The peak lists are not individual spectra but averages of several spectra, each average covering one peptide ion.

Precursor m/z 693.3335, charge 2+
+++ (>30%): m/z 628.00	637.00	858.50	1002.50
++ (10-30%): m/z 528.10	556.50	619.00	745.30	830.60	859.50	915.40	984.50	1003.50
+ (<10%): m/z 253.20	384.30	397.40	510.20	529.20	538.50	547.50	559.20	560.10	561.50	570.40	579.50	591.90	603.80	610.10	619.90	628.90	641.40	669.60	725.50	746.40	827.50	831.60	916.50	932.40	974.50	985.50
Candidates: {"RWSEWIGSHDL": 0.99}
Modifications: none | Molecular formula: C63H88N18O18 | Calculated mass: 1384.6524 Da | Intensity explained: 70% | From protein: Carbamoyl phosphate synthase arginine-specific large chain, mitochondrial (arg4, O94313) | Protein positions: 1150-1160 | Species: Schizosaccharomyces pombe | Residues whose order the peaks leave open: R1-E4
Annotated peaks: 384.30 = y3; 510.20 = y5-H2O; 528.10 = y5; 529.20 = y5 isotope; 559.20 = b4; 560.10 = b4 isotope; 570.40 = b9(2+); 628.00 = b10(2+); 641.40 = y6; 745.30 = b5; 746.40 = b5 isotope; 827.50 = y7; 858.50 = b6; 859.50 = b6 isotope; 915.40 = b7; 916.50 = b7 isotope; 974.50 = a8; 984.50 = b8-H2O; 1002.50 = b8; 1003.50 = b8 isotope

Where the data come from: The sample is from Schizosaccharomyces pombe. How were the ions fragmented? By CID. Fragment m/z values are accurate only to about 0.5.